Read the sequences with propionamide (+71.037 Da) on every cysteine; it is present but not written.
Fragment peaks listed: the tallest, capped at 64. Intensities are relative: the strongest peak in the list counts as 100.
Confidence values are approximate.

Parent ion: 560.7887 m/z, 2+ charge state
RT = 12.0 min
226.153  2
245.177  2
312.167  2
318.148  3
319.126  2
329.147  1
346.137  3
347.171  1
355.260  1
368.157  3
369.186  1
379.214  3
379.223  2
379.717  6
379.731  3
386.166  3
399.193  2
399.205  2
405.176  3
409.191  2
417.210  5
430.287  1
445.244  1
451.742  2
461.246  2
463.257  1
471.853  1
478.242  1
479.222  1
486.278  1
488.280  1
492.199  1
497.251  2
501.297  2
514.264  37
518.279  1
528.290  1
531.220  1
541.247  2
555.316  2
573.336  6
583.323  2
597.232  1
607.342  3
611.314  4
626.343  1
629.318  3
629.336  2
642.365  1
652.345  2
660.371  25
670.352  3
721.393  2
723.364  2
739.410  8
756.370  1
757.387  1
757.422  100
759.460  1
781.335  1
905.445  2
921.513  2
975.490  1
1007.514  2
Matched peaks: y6 = 573.336, y7 +S = 660.371, y8 +P = 757.422, y8++ = 379.214, y10 +SY = 1007.514, y2-H2O = 226.153, y8-H2O = 739.410, y9-H2O++ = 451.742, b3-H2O = 346.137, b10-NH3++ = 479.222, PSGS internal = 329.147, PSGSG internal = 386.166, YPSG internal = 405.176, PSGSGK internal = 514.264
Candidates: {"(+42.01)-ASYPSGSGKPK": "90%"}
PTMs: acetylation on the N-terminus; Precursor error: +6.1 ppm; Backbone bonds with an ion: 4 of 10; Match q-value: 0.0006; Protein match: AMP deaminase 2 (AMPD2, Q01433); Position in protein: 2-12; Taxon: Homo sapiens; Order not shown by the fragments: S2-Y3, G6-K11

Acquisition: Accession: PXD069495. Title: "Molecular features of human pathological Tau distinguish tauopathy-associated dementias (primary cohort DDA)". In terms of species, the sample is from Homo sapiens. Experimental condition: material: cerebral cortex; clinical group: Alzheimer disease; extract: sarkosyl-insoluble fraction. The protein sample was treated with trypsin for digestion. Instrument = timsTOF Pro.